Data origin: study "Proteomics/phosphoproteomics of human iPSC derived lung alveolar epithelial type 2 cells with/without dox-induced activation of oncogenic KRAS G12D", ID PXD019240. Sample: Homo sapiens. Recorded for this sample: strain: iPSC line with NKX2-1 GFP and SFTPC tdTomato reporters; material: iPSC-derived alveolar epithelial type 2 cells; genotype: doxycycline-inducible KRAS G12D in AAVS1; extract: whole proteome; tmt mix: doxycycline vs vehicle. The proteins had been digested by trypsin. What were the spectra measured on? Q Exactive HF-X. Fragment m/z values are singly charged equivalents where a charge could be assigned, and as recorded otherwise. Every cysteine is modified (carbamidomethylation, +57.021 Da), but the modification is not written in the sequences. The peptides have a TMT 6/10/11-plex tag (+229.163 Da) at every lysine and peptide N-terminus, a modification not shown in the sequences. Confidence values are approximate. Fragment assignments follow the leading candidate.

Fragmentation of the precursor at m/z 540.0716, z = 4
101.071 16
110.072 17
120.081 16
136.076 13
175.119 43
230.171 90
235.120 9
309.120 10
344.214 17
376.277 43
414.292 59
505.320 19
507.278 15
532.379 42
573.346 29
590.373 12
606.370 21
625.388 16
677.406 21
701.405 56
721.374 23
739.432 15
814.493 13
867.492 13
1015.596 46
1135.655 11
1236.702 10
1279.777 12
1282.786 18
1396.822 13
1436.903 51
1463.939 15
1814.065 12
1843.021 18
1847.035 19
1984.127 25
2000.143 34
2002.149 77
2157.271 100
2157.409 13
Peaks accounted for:
2157.27  precursor
230.17  intact tag
1436.90  y8
175.12  y1
532.38  y2
721.37  b4
344.21  b1
120.08  imm F
507.28  b2
136.08  imm Y
1814.07  y11
1135.66  b6
1236.70  b7
Candidate sequences:
1. NYVN(deam)GKTFLEKR [0.99]
Mods: deamidation on N4
Chemical formula: C90[13C]12H164N21[15N]3O26
Calculated mass: 2156.2562 Da
Explained intensity: 40%
Bonds covered: 7 of 11
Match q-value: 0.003
From protein: Proteasome subunit alpha type-2 (PSMA2, P25787)
Organism: Homo sapiens